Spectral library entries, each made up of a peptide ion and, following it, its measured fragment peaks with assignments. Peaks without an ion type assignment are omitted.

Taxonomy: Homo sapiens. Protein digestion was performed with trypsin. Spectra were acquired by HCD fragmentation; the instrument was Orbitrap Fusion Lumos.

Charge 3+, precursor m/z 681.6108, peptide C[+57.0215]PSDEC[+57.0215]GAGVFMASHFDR
(120.0804,0.40) Imm-F,(133.0426,0.11) a1,(175.1184,0.29) y1,(287.6399,0.10) y4²⁺,(345.1224,0.16) b3,(366.6741,0.17) y6²⁺,(432.1943,0.12) y7²⁺,(437.2133,0.18) y3
(505.7290,0.30) y8²⁺,(574.2723,0.16) y4,(628.2657,0.21) y17³⁺,(647.8027,0.11) y12²⁺,(661.3044,0.54) y5,(675.6056,0.14) p-H2O³⁺,(727.8178,0.15) y13²⁺,(732.3416,0.74) y6
(792.3386,0.11) y14²⁺,(806.2430,0.16) b7,(863.3819,0.66) y7,(893.3663,0.15) y16²⁺,(916.2917,0.17) b9-H2O,(934.3019,0.47) b9,(1010.4505,1.00) y8,(1015.3593,0.12) b10-H2O
(1033.3713,0.27) b10,(1166.5388,0.25) y10
P(correct): 98%